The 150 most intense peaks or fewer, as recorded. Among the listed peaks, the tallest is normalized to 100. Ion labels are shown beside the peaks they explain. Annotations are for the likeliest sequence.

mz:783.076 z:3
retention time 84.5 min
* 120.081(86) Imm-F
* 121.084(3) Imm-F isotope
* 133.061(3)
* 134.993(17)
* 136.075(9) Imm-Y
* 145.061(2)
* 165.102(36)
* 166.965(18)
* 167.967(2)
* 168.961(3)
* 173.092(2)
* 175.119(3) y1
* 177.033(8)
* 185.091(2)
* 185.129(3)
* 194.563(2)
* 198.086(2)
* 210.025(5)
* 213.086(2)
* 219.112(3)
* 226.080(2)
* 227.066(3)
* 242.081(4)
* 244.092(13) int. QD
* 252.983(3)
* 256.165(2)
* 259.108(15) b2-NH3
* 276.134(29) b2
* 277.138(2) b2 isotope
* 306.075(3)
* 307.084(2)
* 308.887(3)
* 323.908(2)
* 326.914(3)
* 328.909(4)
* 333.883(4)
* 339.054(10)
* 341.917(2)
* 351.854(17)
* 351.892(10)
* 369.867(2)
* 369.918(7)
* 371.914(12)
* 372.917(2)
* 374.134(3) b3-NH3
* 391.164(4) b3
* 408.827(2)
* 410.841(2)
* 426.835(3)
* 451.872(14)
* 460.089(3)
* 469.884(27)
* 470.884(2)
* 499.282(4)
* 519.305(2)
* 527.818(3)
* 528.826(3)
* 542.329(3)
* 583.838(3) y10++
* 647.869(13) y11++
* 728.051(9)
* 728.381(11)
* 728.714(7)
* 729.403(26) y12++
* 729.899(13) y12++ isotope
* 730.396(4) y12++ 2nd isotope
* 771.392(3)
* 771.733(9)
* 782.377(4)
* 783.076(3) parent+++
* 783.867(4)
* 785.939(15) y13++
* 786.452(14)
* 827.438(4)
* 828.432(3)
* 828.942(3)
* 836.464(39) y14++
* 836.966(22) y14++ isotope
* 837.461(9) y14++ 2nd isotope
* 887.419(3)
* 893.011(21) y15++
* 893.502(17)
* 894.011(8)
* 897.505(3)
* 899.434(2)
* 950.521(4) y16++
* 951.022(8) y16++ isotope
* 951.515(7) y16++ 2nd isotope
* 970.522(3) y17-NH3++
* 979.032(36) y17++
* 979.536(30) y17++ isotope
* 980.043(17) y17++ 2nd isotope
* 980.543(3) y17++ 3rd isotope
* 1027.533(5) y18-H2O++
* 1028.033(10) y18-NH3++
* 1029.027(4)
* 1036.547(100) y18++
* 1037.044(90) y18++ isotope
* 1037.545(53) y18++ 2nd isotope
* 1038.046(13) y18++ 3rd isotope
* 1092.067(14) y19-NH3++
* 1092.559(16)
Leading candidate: FQDGDLTLYQSNTILRHLGR
Posterior probability: 0.99
Modified residues: none
Formula: C103H163N31O32
Monoisotopic mass: 2346.2080 Da
Explained intensity: 65%
From protein: Glutathione S-transferase P (GSTP1, P09211)
Measured neutral mass: 2346.206 Da

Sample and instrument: Sample from Homo sapiens. Conditions of this sample: strain: HEK293; material: cells; method: affinity purification LC-MS/MS, Q Exactive. The proteins had been digested by trypsin. Fragmentation type: HCD.